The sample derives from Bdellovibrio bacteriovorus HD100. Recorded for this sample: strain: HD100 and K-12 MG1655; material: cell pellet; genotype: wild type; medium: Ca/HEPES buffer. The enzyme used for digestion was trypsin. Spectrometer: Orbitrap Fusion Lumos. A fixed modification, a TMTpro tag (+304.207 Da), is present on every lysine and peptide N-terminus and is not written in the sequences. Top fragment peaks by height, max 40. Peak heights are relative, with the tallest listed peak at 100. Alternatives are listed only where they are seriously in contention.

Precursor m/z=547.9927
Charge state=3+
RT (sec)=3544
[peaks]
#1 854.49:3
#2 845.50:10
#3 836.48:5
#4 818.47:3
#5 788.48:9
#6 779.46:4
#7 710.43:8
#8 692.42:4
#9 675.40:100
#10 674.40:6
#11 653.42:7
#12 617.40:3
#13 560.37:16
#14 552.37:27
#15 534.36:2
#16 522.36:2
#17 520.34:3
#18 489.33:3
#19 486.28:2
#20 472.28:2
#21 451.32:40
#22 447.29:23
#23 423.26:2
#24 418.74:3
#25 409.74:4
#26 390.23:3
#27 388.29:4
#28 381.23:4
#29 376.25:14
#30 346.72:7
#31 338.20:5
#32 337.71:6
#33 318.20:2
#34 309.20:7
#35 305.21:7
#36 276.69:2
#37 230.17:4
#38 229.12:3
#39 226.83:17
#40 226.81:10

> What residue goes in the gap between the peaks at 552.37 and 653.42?
The match is threonine (T): gap 101.05, residue mass 101.05.

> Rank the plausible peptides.
AALDLGSGTTK 0.99

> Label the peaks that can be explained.
b4 (675.40), y1 (451.32), y2 (552.37), b2 (447.29), b3 (560.37), b1 (376.25), b6 (845.50), b5 (788.48), y4 (710.43), y3 (653.42), y4-H2O²⁺ (346.72), whole tag (305.21), y6-H2O (836.48), y5-H2O (779.46), y4-H2O (692.42), y6-H2O²⁺ (418.74), y6 (854.49), internal-LD (229.12), y5-H2O²⁺ (390.23), y2-H2O (534.36), y2²⁺ (276.69), y3-H2O²⁺ (318.20)